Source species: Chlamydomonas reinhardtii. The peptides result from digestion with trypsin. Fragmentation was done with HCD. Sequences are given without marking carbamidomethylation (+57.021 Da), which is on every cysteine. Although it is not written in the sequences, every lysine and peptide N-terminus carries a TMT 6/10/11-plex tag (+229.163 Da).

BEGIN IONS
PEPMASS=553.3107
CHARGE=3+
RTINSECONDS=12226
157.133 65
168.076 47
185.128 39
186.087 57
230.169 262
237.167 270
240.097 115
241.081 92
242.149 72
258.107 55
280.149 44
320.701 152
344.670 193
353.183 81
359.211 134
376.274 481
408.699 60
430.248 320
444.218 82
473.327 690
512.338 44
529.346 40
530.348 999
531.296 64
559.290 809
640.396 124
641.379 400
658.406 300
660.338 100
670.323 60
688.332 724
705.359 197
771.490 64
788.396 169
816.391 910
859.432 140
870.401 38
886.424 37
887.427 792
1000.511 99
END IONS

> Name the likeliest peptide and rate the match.
* EAEEQALQGPK | confident

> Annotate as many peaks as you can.
157.133,internal AL-CO
185.128,internal AL
186.087,internal QG
230.169,tag ion
237.167,y2++
240.097,internal EQ-H2O
242.149,internal LQ
258.107,internal EQ
359.211,b1
376.274,y1
430.248,b2
473.327,y2
512.338,y3-H2O
530.348,y3
531.296,a3
559.290,b3
640.396,y4-H2O
641.379,y4-NH3
658.406,y4
660.338,a4
670.323,b4-H2O
688.332,b4
771.490,y5
788.396,a5
816.391,b5
859.432,a6
870.401,b6-NH3
887.427,b6
1000.511,b7

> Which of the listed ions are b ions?
b1, b2, b3, b4, b5, b6 and b7.

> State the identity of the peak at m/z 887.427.
It is b6 at m/z 887.427: the first 6 residues (EAEEQA), charge 1+.

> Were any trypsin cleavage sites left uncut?
The peptide contains none.